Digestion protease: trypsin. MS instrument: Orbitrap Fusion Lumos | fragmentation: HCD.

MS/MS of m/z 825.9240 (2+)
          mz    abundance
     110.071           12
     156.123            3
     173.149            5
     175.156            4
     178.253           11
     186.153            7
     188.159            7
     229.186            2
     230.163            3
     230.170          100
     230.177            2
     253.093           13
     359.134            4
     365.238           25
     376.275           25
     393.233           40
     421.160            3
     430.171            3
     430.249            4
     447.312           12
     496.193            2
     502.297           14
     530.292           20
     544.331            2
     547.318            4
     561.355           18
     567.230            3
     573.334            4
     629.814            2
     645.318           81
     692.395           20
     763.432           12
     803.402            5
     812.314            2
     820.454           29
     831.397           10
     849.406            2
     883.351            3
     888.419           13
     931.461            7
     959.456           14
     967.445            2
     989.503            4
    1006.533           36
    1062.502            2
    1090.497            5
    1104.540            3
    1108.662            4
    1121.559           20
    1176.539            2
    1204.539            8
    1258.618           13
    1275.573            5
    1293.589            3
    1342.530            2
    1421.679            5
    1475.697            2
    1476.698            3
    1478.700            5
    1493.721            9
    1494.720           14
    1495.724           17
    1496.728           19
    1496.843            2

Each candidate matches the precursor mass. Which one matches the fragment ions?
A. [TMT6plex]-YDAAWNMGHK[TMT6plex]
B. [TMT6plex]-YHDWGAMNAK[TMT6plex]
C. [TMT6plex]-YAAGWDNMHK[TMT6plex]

B - [TMT6plex]-YHDWGAMNAK[TMT6plex]. Ion matches (b and y): 5 for A, 19 for B and 5 for C.

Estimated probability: 99%
Ions assigned: intact tag (230.170) | b3+ (645.318) | b1+ (393.233) | y7+ (1006.533) | y6+ (820.454) | y1+ (376.275) | a1+ (365.238) | y8+ (1121.559) | y4+ (692.395) | b2+ (530.292) | y3+ (561.355) | b6+ (959.456) | a2+ (502.297) | HD internal (253.093) | y9+ (1258.618) | b5+ (888.419) | y2+ (447.312) | Imm-H (110.071) | y5+ (763.432) | b4+ (831.397) | b8+ (1204.539) | a6+ (931.461) | b7+ (1090.497) | a4+ (803.402) | b9+ (1275.573) | y7-NH3+ (989.503) | DWG internal (359.134) | y8-NH3+ (1104.540) | DWGA internal (430.171) | y3-NH3+ (544.331) | HDWG internal (496.193) | a7+ (1062.502) | a8+ (1176.539) | y9++ (629.814)